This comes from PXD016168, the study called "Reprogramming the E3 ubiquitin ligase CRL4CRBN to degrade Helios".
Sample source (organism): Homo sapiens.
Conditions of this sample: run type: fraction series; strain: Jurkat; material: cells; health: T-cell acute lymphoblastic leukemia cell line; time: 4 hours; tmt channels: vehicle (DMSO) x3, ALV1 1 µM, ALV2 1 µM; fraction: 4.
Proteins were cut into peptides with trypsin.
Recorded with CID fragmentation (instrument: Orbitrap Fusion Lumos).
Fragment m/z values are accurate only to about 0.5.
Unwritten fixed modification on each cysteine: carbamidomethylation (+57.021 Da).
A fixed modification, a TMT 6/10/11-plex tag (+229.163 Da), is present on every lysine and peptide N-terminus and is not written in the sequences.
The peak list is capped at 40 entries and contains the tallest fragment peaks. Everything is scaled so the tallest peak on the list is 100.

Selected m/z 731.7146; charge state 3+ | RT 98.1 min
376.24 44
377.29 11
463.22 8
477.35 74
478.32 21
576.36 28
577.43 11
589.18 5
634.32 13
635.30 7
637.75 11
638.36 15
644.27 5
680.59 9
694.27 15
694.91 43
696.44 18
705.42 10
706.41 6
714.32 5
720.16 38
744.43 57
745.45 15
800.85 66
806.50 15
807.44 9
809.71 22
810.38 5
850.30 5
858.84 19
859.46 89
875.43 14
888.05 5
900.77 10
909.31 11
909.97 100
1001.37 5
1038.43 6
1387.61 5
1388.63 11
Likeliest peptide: AM(ox)WPDGQQDITEVTK, probability 90%
Modifications: oxidation on M2; Calculated monoisotopic mass: 2192.1189 Da; Mass error: +1.4 ppm; Share of listed intensity explained: 47%; Backbone bonds with an ion: 7 of 14; Measured neutral mass: 2192.122 Da; Stretches of unproven order: A1-W3, P4-D9
Peak labels: 376.24 (y1); 477.35 (y2); 576.36 (y3); 705.42 (y4); 806.50 (y5); 634.32 (b3); 637.75 (b9^2); 1387.61 (b10); 694.27 (b10^2); 809.71 (b12^2); 858.84 (b13^2); 909.31 (b14^2); 714.32 (b4-NH3); 800.85 (b12-H2O^2); 875.43 (a6); 377.29 (y1 iso1); 478.32 (y2 iso1); 577.43 (y3 iso1); 635.30 (b3 iso1); 807.44 (y5 iso1)